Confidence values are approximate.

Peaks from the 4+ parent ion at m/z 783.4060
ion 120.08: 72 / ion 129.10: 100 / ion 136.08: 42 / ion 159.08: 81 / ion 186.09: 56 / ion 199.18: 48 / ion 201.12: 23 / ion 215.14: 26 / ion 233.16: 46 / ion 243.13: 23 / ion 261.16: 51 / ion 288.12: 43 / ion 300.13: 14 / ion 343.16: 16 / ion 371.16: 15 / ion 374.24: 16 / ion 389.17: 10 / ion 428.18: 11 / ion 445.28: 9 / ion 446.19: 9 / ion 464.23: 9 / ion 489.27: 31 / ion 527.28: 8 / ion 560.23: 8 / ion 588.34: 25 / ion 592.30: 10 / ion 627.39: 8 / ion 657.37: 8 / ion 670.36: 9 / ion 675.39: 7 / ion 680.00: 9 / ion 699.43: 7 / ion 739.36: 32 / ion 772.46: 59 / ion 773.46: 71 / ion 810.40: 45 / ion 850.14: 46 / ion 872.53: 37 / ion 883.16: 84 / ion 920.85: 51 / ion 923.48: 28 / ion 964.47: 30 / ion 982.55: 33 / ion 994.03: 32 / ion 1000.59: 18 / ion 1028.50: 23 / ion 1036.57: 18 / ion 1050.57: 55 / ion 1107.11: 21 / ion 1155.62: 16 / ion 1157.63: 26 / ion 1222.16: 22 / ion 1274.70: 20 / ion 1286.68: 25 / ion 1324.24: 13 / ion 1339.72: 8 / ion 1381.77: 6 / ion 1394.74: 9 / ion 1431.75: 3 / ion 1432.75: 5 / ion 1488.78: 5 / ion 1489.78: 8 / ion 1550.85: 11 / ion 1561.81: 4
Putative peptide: TGETGIEETILEGHLGVTKELLAFQTSEK (99%)
Modifications: none
Formula: C137H224N34O49
Mass error: -4.2 ppm
Backbone bonds with an ion: 18 of 28
From protein: Ubiquitin carboxyl-terminal hydrolase 9X (USP9X, Q93008)
Location: 1417-1445
Precursor neutral mass: 3129.595 Da
Annotated peaks: 464.23 [y4]; 592.30 [y5]; 739.36 [y6]; 810.40 [y7]; 923.48 [y8]; 1036.57 [y9]; 1394.74 [y12]; 1550.85 [y14]; 994.03 [y18 2+]; 1050.57 [y19 2+]; 1107.11 [y20 2+]; 1157.63 [y21 2+]; 1222.16 [y22 2+]; 1286.68 [y23 2+]; 159.08 [b2]; 288.12 [b3]; 389.17 [b4]; 446.19 [b5]; 129.10 [y1-H2O]; 428.18 [b5-H2O]; 445.28 [int LLAF]; 120.08 [Imm-F]

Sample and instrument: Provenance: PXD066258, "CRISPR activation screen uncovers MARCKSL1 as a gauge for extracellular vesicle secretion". The sample under study is from Homo sapiens. Protease: trypsin. Which fragmentation method? HCD.